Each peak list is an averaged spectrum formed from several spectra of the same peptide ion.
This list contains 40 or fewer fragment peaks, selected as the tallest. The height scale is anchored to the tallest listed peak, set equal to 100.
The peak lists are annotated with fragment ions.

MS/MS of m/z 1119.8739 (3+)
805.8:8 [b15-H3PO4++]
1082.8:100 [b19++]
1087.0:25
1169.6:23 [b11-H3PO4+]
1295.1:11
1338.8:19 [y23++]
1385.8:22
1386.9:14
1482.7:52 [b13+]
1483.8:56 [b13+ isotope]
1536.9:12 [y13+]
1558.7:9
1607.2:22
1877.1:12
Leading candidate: SSINIS[+79.9663]DRNSLSKPQNNNNNNTSLLEYIK (15%) or SS[+79.9663]INISDRNSLSKPQNNNNNNTSLLEYIK (10%) or S[+79.9663]SINISDRNSLSKPQNNNNNNTSLLEYIK (10%) or SSINISDRNS[+79.9663]LSKPQNNNNNNTSLLEYIK (10%) or another sequence or form (55%)
The site of the modification is ambiguous.

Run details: The sample was prepared from Plasmodium falciparum. The technique used to fragment the peptides was CID. Fragment masses are of low resolution, good to about 0.5 m/z.